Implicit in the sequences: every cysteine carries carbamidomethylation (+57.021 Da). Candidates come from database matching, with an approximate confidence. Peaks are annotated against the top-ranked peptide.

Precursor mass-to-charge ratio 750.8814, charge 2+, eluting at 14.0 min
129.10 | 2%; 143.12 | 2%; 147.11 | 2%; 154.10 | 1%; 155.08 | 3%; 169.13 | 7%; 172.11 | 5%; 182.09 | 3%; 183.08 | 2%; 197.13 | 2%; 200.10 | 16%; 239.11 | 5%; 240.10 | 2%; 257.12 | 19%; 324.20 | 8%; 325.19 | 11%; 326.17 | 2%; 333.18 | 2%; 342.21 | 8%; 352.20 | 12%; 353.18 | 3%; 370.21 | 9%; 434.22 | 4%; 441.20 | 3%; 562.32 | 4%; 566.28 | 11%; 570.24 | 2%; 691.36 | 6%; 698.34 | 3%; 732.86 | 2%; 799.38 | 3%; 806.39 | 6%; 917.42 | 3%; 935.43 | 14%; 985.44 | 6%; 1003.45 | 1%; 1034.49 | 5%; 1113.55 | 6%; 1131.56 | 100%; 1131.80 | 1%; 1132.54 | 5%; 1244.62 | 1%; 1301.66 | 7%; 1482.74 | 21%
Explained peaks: 147.11 y1 | 333.18 y3 | 434.22 y4 | 562.32 y5 | 691.36 y6 | 806.39 y7 | 935.43 y8 | 1034.49 y9 | 1131.56 y10 | 566.28 y10(2+) | 1301.66 y12 | 200.10 b2 | 257.12 b3 | 370.21 b4 | 129.10 y1-H2O | 917.42 y8-H2O | 1113.55 y10-H2O | 182.09 b2-H2O | 183.08 b2-NH3 | 239.11 b3-H2O | 240.10 b3-NH3 | 352.20 b4-H2O | 353.18 b4-NH3 | 172.11 a2 | 342.21 a4 | 169.13 int(PV-CO) | 197.13 int(PV) | 326.17 int(PVE) | 441.20 int(PVED) | 570.24 int(PVEDE) | 698.34 int(PVEDEK)
Candidates, best first:
- QAGLPVEDEKTGEK - very strong
Mass error: +1.0 ppm; Intensity explained: 80%; Bond coverage: 11 of 13; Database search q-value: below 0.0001; Organism: Sordaria macrospora

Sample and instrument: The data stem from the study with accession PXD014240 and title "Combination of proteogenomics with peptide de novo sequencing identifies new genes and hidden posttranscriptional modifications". Taxonomy: Sordaria macrospora. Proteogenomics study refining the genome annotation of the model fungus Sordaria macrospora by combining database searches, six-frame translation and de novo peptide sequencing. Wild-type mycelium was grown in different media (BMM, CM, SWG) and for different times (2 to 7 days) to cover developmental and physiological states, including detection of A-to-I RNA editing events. Sample conditions: strain: R19027 (wild type); genotype: wild type; genome: PRJNA391581; material: mycelium; time: 7 days; medium: BMM liquid medium; method: trypsin digestion, pH 8. Protease: trypsin.